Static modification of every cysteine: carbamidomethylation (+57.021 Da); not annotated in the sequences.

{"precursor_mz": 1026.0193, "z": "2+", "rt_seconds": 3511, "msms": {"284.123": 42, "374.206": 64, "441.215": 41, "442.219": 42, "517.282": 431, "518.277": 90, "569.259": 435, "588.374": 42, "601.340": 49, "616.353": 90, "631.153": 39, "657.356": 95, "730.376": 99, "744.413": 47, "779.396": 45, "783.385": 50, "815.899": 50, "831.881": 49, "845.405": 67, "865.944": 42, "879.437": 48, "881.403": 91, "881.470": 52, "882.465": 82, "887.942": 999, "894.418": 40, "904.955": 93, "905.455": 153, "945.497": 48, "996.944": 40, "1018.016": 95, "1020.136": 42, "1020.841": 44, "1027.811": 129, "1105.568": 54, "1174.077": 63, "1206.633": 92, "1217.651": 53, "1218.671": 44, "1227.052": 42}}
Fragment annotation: nothing assigned
Interpretation: unknown

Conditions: The sample was prepared from Adineta vaga. Sample details: material: whole animal soluble protein extract. Digest: trypsin. MS/MS acquired on timsTOF Pro.